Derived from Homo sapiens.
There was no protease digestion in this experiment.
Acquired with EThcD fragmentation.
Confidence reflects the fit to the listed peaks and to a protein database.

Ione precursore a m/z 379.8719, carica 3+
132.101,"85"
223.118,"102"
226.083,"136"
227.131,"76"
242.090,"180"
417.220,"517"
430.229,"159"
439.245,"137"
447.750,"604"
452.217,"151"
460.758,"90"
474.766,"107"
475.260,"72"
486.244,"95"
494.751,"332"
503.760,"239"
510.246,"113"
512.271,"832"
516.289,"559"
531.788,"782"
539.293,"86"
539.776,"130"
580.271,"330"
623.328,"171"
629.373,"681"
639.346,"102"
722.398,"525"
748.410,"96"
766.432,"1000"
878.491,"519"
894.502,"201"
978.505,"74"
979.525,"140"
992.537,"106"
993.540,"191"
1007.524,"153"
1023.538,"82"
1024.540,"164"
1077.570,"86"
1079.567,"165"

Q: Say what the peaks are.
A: 132.10: y1, 639.35: y5, 894.50: y7, 510.25: z4, 623.33: z5, 722.40: z6, 878.49: z7, 992.54: z8, 503.76: b8²⁺, 417.22: c3, 516.29: c4, 629.37: c5, 766.43: c6, 447.75: c7²⁺, 1023.54: c8, 512.27: c8²⁺, 439.25: y7-NH3²⁺, 226.08: b2-H2O, 430.23: b7-H2O²⁺, 494.75: b8-H2O²⁺

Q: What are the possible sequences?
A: ENRVLHQEL
How sure: 0.99

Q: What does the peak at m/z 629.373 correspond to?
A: The peak at m/z 629.373 is assigned to c5, which represents the first 5 residues (ENRVL), charge 1+.

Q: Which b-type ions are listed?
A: b8.